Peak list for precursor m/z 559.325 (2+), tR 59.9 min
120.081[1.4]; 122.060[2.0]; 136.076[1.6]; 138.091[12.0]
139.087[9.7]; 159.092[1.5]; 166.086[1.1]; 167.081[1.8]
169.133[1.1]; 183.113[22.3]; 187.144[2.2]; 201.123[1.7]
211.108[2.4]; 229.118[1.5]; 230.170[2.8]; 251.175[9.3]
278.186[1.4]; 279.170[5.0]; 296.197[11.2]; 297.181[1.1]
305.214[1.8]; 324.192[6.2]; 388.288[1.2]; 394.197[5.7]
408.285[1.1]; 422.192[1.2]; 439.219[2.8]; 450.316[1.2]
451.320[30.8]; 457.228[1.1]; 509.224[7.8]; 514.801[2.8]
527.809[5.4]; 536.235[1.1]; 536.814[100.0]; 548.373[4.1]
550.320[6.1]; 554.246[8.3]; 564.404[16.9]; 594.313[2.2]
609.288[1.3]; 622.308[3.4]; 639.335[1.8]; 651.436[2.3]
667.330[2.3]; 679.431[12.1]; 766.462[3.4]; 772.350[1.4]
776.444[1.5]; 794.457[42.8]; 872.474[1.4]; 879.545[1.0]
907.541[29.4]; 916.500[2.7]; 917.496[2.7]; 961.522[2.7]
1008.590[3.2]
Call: [Acetyl]-APLDDLK[TMTpro], about even or [Acetyl]-APLDLDK[TMTpro], less likely
Neutral mass: 1116.635 Da
Peak labels for the first candidate: y1 +K[TMTpro] 451.320 | y2 +L 564.404 | y3 +D 679.431 | y4 +D 794.457 | y5 +L 907.541 | b2 +[Acetyl]-AP 211.108 | b3 +L 324.192 | b4 +D 439.219 | b5 +D 554.246 | b6 +L 667.330 | y4-H2O 776.444 | b5-H2O 536.235 | a2 183.113 | a3 296.197 | a6 639.335 | precursor-H2O++ 550.320 | internal-LD-CO 201.123 | internal-LD 229.118 | internal-LDDL 457.228 | intact tag 305.214

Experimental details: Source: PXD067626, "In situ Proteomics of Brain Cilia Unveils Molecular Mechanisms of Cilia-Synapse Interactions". The sample originates from Mus musculus. Sample details: extract: streptavidin-enriched biotinylated proteins; fraction: fraction 3. For digestion, trypsin was used. Method used for fragmentation: HCD.